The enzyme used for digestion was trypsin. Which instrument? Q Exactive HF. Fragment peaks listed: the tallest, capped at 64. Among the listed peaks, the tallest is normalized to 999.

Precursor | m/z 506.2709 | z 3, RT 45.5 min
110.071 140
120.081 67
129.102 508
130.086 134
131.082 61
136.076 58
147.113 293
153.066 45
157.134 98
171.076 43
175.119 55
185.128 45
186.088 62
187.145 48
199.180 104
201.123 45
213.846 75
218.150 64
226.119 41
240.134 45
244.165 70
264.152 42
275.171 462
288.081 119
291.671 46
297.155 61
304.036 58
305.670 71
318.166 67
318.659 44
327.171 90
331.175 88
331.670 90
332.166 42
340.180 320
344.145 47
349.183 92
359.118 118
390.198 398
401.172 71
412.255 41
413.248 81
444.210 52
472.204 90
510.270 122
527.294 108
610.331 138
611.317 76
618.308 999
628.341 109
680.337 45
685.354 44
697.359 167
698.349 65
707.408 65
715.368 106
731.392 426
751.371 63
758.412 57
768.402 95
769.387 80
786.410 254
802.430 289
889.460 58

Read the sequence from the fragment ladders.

The precursor ion (m/z 506.2709, charge 3+) has a neutral mass of 1515.791 Da.

The y ladder begins at 19.018 (water plus a proton) and is read from the C-terminus:
y1 147.113: +128.095 = K
y2 218.150: +71.037 = A
y3 275.171: +57.021 = G
y4 390.198: +115.027 = possibly D
y6 618.308: +228.110 = a gap that may be D + L/I, or E + V, or M + P (this step gives no order)
y7 731.392: +113.084 = L/I
y8 802.430: +71.038 = A
y9 889.460: +87.030 = S
Difference between MH+ and the last y ion: 627.34 = residues not identified by this step

b fragments, read from the N-terminus, starting with one proton (1.007):
b 413.248: +412.241 = residues not identified by this step
b 527.294: +114.046 = N
b 628.341: +101.047 = T
b 715.368: +87.027 = S
b 786.410: +71.042 = A

Putting the steps together: [gap 412.241]NTSAL[gap 228.110][gap 115.027]GAK. This is not a full sequence. Mass does not tell L from I, so L stands for either.

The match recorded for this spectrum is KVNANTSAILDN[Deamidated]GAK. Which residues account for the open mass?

KVNA accounts for the 412.241 gap (calc. 412.243).
LD accounts for the 228.110 gap (calc. 228.111).
N[Deamidated] accounts for the 115.027 gap (calc. 115.027).
The whole peptide comes to 1515.789 Da, against 1515.791 measured.

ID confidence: near certain, 99%
Peak identities:
| m/z | ion |
|---|---|
| 129.102 | y1-H2O |
| 130.086 | y1-NH3 |
| 147.113 | y1 |
| 157.134 | int. AI-CO |
| 185.128 | int. AI |
| 186.088 | int. NA |
| 201.123 | y2-NH3 |
| 218.150 | y2 |
| 264.152 | b5^2 |
| 275.171 | y3 |
| 288.081 | int. DN[Deamidated]G |
| 305.670 | b6-H2O^2 |
| 344.145 | int. LDN[Deamidated] |
| 349.183 | b7-H2O^2 |
| 359.118 | int. DN[Deamidated]GA |
| 390.198 | y4 |
| 413.248 | b4 |
| 510.270 | b5-NH3 |
| 527.294 | b5 |
| 610.331 | b6-H2O |
| 611.317 | b6-NH3 |
| 618.308 | y6 |
| 628.341 | b6 |
| 697.359 | b7-H2O |
| 698.349 | b7-NH3 |
| 715.368 | b7 |
| 731.392 | y7 |
| 758.412 | a8 |
| 768.402 | b8-H2O |
| 769.387 | b8-NH3 |
| 786.410 | b8 |
| 802.430 | y8 |
| 889.460 | y9 |